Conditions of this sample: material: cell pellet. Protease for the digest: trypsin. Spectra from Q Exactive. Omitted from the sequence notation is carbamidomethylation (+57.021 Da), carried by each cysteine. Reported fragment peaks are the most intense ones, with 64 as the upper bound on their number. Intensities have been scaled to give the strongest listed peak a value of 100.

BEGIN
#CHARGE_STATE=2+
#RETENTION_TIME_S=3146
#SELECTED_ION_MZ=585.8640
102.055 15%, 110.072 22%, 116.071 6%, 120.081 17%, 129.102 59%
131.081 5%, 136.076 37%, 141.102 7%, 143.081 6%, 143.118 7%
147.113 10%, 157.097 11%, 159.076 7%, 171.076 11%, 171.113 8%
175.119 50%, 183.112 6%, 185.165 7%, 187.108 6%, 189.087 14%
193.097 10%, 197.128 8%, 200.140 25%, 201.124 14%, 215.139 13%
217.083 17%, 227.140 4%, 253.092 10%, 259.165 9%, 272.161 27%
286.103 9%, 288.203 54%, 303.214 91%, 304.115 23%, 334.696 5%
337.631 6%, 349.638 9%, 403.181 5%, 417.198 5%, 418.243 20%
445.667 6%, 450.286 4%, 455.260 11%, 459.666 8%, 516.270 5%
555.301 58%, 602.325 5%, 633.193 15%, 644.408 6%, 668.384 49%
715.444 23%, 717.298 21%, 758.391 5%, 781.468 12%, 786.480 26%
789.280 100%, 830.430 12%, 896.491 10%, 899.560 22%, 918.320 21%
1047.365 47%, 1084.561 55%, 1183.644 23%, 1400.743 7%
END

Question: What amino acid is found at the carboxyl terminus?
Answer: Arginine, symbol R.

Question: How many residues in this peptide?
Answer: Its length is 11 residues.

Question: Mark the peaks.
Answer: y1 +R at 175.119, y2 +I at 288.203, y5 +LKD at 644.408, y6 +A at 715.444, y7 +A at 786.480, y8 +L at 899.560, y8(2+) at 450.286, b2 +SA at 159.076, b3 +I at 272.161, a2 at 131.081

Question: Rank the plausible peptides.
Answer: SAILAALKDIR, probability 0.99

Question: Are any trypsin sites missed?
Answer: The enzyme failed to cut after K8, giving a count of 1.

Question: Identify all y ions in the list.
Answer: y1, y2, y5, y6, y7 and y8.

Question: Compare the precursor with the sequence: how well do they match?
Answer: The theoretical m/z is 585.8639, which gives an error of +0.2 ppm.

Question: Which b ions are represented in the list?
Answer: b2 and b3.